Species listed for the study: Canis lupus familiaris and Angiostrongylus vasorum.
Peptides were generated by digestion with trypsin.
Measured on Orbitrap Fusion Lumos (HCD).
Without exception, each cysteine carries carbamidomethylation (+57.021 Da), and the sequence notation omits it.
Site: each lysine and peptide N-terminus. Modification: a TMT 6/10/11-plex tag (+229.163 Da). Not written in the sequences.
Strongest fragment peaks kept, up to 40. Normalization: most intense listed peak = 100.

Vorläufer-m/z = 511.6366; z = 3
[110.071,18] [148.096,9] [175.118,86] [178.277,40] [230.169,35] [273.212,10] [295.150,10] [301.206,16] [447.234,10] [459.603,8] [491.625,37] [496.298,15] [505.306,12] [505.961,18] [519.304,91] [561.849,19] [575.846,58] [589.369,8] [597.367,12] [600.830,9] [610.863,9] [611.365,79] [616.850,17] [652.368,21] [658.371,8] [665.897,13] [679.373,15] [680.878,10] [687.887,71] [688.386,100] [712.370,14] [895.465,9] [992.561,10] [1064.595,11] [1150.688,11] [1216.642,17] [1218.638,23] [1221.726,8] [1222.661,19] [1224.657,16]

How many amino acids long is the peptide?
9 residues in total.

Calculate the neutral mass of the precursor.
1531.888 Da, i.e. (m/z − 1.00728) × 3.

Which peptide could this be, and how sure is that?
AYKSEIAHR - 99%

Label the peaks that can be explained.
{"519.304": "b5++", "175.118": "y1", "611.365": "b7++", "575.846": "b6++", "230.169": "cleaved tag", "505.961": "prec-NH3+++", "110.071": "Imm-H", "616.850": "y8++", "301.206": "b1", "496.298": "y4", "712.370": "y6", "1150.688": "b6", "273.212": "a1", "295.150": "y2-NH3", "1221.726": "b7"}